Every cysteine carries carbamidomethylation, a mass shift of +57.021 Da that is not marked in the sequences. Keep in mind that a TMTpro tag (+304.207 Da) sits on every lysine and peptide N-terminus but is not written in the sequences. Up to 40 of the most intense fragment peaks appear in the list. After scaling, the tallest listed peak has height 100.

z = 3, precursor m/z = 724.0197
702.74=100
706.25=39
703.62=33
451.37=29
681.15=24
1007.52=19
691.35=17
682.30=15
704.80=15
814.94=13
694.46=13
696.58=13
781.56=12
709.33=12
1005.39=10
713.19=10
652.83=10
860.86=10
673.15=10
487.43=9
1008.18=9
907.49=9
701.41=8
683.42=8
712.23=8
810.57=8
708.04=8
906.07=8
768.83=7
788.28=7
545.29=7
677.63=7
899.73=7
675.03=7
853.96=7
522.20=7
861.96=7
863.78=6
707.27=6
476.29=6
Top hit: M[Oxidation]NM[Oxidation]PYMDAVVHEIQR
Certainty: likely, 70%
Alternative assignments: M[Oxidation]NMPYM[Oxidation]DAVVHEIQR (long shot, 15%); MNM[Oxidation]PYM[Oxidation]DAVVHEIQR (long shot, 5%)
The site of the modification is ambiguous.
Organism: Mus musculus
What each peak is for the leading candidate:
681.15,y11 2+
781.56,y6
713.19,b3
545.29,y4
476.29,y8 2+

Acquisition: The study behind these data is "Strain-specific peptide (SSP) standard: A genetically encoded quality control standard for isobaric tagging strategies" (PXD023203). Material from Mus musculus was analysed. A TMTpro 16-plex reference sample built from liver proteomes of eight genetically divergent mouse strains serves as a standard to measure reporter-ion interference, using peptides carrying strain-specific missense variants. The same mixed standard was injected in triplicate with three acquisition methods (high-resolution MS2, SPS-MS3, real-time-search MS3), each with and without FAIMS ion mobility. Sample details: material: liver; mixed channels: liver from 8 mouse strains (129S1/SvImJ, A/J, C57BL/6J, CAST/EiJ, NOD/ShiLtJ, NZO/HlLtJ, PWK/PhJ, WSB/EiJ). The digestion used trypsin. Instrument = Orbitrap Eclipse; fragmentation = CID. Expect fragment mass errors of up to 0.5 m/z.